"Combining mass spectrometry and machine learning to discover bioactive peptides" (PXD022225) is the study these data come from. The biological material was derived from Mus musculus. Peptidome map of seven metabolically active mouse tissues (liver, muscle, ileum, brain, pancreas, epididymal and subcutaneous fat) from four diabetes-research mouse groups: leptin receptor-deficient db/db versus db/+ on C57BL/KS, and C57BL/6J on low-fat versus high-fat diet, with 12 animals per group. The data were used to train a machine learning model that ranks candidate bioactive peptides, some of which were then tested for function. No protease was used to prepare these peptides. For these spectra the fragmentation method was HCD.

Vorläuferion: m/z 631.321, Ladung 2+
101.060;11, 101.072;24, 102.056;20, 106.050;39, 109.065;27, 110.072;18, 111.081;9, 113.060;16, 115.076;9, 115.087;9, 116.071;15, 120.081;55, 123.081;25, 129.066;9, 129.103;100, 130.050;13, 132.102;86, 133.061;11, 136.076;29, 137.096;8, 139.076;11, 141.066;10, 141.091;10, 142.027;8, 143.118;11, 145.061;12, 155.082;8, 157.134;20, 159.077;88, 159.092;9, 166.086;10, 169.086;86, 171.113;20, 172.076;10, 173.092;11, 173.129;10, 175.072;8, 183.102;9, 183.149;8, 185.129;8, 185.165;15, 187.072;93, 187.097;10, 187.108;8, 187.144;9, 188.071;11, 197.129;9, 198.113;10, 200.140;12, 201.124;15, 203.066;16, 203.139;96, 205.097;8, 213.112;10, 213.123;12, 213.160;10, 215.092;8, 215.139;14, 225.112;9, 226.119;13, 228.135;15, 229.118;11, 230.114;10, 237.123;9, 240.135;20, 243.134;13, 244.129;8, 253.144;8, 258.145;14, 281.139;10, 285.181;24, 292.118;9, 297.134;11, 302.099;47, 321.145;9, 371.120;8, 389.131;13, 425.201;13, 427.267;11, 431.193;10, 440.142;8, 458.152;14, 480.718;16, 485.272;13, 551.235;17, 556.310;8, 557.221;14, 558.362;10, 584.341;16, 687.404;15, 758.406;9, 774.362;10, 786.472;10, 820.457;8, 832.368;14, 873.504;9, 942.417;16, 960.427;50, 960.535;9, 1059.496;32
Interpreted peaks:
* 132.102 = y1 +L
* 203.139 = y2 +A
* 558.362 = y5 +KQV
* 687.404 = y6 +E
* 786.472 = y7 +V
* 873.504 = y8 +S
* 960.535 = y9 +S
* 187.072 = b2 +DA
* 302.099 = b3 +D
* 389.131 = b4 +S
* 832.368 = b8
* 960.427 = b9 +Q
* 480.718 = b9(2+)
* 1059.496 = b10 +V
* 185.129 = y2-H2O
* 371.120 = b4-H2O
* 458.152 = b5-H2O
* 557.221 = b6-H2O
* 942.417 = b9-H2O
* 159.077 = a2
* 427.267 = internal KQVA
* 485.272 = internal VEKQ
* 101.072 = immonium Q
* 102.056 = immonium E
Sequence: DADSSVEKQVAL, almost certain
Formula: C52H88N14O22 | Calculated mass: 1260.6198 Da | Matched intensity: 38% | Backbone bonds with an ion: 10 of 11 | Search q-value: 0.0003 | Organism: Mus musculus | Residues whose order the peaks leave open: D1-A2